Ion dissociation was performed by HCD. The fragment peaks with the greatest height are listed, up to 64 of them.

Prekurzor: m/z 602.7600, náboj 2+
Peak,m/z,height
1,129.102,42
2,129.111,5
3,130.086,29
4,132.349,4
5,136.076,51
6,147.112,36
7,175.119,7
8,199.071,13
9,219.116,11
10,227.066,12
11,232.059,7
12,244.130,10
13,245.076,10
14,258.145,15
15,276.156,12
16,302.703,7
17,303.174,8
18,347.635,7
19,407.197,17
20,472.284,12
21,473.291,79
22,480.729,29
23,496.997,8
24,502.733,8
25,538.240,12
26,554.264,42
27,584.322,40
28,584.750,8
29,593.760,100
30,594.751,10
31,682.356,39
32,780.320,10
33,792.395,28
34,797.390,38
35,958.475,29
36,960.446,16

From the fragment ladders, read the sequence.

A neutral mass of 1203.505 Da follows from the precursor at m/z 602.7600 with charge 2+.

y ladder, starting at 19.018 for water plus a proton, read from the C-terminus:
y1 147.112: +128.094 = K
y2 276.156: +129.044 = E
y3 407.197: +131.041 = M
y4 554.264: +147.067 = F
y5 682.356: +128.092 = K
y6 797.390: +115.034 = D
y7 960.446: +163.056 = Y
Whole peptide (MH+) minus the last y ion: 244.07 = maybe D + E; order not shown

So far the sequence reads [gap 244.07]YDKFMEK, with masses in place of the unread parts.

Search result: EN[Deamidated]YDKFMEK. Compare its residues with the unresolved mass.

The gap of 244.07 is EN[Deamidated], calculated 244.070.
Peptide mass: 1203.512 Da (calculated).

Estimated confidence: good
Labelled peaks: 129.10 y1-18; 130.09 y1-17; 136.08 Imm-Y; 147.11 y1; 227.07 b2-18; 244.13 internal DK; 245.08 b2; 258.15 y2-18; 276.16 y2; 407.20 y3; 480.73 y7^2; 538.24 y8^2; 554.26 y4; 593.76 prec-18^2; 682.36 y5; 780.32 b6-18; 797.39 y6; 960.45 y7